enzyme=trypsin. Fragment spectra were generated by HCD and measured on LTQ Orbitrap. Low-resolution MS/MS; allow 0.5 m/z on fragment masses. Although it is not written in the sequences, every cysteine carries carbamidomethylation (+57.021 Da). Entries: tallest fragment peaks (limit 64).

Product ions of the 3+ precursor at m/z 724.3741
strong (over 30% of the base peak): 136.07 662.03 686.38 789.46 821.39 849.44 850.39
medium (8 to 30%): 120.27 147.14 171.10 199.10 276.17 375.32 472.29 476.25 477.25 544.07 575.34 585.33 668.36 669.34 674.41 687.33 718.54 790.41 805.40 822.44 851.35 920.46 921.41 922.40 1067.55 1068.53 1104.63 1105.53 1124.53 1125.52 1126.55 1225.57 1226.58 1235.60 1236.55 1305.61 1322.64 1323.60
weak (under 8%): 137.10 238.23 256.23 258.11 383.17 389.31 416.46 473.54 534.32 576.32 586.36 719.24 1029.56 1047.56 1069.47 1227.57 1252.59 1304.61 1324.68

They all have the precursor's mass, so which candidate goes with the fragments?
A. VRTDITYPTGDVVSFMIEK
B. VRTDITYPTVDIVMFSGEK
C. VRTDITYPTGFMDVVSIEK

C.

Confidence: 0.99
Fragment ions:
mz,ion
136.07,Y immonium
147.14,y1
238.23,b2-H2O
256.23,b2
258.11,y2-H2O
276.17,y2
389.31,y3
472.29,b4
476.25,y4
477.25,y4 iso1
534.32,y9++
575.34,y5
576.32,y5 iso1
585.33,b5
586.36,b5 iso1
662.03,y12++
668.36,b6-H2O
674.41,y6
686.38,b6
687.33,b6 iso1
718.54,p-H2O+++
789.46,y7
790.41,y7 iso1
849.44,b7
920.46,y8
921.41,y8 iso1
1029.56,b9-H2O
1047.56,b9
1067.55,y9
1104.63,b10
1124.53,y10
1225.57,y11
1304.61,y12-H2O
1305.61,y12-NH3
1322.64,y12